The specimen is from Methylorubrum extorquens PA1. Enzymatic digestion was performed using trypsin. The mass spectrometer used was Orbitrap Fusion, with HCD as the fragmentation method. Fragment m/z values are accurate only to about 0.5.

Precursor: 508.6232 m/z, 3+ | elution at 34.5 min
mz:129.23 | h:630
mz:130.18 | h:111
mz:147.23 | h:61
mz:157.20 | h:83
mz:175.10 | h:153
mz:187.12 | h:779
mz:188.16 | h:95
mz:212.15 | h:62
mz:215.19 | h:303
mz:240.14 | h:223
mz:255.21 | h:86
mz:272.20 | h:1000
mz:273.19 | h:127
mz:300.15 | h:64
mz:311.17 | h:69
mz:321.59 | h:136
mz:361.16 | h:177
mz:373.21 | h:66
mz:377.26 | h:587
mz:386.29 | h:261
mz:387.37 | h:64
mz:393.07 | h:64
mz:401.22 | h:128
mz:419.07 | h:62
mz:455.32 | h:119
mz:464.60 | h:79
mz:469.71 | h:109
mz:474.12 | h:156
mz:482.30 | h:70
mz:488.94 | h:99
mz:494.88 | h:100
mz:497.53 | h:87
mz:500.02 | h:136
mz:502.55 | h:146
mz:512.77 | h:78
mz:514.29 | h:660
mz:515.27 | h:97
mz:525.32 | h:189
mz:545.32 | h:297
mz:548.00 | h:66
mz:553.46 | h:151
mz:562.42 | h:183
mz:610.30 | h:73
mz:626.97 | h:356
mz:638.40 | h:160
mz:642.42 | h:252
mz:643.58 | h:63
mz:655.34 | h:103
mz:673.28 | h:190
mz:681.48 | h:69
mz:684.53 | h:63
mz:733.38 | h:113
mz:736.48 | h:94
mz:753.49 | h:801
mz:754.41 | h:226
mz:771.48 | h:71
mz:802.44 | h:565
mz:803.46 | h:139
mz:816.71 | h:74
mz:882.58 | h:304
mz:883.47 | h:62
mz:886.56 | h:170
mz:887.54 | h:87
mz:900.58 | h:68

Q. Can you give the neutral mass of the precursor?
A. The expression (m/z − 1.00728) × 3 evaluates to 1522.848 Da.

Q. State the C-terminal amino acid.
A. Arginine, i.e. R.

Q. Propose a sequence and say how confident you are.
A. RPLSALDEKLEPR
Certainty: 99%

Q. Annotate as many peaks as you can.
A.
  175.10 y1
  272.20 y2
  401.22 y3
  514.29 y4
  642.42 y5
  771.48 y6
  386.29 y6++
  886.56 y7
  684.53 y12++
  525.32 b5
  638.40 b6
  753.49 b7
  377.26 b7++
  882.58 b8
  562.42 b10++
  626.97 b11++
  157.20 y1-H2O
  255.21 y2-NH3
  553.46 b10-H2O++
  129.23 a1
  515.27 y4 13C
  643.58 y5 13C
  754.41 b7 13C
  883.47 b8 13C
  887.54 y7 13C

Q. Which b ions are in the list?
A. b5, b6, b7, b8, b10 and b11.

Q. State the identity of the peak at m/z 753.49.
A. The peak at m/z 753.49 is assigned to b7, which represents the first 7 residues (RPLSALD), charge 1+.

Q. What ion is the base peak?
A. m/z 272.20 is due to y2, that is, the last 2 residues (PR), charge 1+.

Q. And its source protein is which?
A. Cytochrome ubiquinol oxidase subunit I (BK022_19370, A0A1S1P2X3), residues 457 to 469; it is shared, with other genes numbering 2.